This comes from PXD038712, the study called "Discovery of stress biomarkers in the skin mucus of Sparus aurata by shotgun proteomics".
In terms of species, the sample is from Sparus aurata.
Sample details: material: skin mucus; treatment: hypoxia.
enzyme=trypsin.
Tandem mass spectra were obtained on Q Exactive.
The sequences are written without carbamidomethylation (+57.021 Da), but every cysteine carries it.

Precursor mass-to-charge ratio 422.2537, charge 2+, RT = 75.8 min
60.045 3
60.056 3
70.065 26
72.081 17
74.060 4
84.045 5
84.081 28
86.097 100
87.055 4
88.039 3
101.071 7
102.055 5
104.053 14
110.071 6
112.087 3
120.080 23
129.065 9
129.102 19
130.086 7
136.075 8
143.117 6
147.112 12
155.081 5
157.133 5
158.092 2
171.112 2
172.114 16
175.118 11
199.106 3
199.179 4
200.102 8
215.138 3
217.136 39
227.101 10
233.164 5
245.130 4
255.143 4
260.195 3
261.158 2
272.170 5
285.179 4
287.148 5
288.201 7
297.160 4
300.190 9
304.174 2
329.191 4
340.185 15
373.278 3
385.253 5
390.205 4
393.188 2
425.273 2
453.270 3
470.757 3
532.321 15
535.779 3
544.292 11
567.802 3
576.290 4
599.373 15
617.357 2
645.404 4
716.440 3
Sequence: MLPELIK, probability 95%
Formula: C39H70N8O10S
Precursor error: -0.8 ppm
Cleavages seen: 4 of 6
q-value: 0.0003
Protein match: glutamine--fructose-6-phosphate transaminase (isomerizing) (GFPT2, A0A671WGV0)
Protein's organism: Sparus aurata
Ions assigned:
- 147.11: y1
- 260.20: y2
- 373.28: y3
- 599.37: y5
- 300.19: y5++
- 245.13: b2
- 129.10: y1-H2O
- 130.09: y1-NH3
- 217.14: a2
- 199.11: PE-CO internal
- 227.10: PE internal
- 340.19: LPE internal
- 453.27: LPEL internal
- 70.07: imm(P)
- 84.05: imm(E-H2O)
- 84.08: imm(K-NH3)
- 86.10: imm(L/I)
- 102.06: imm(E)
- 104.05: imm(M)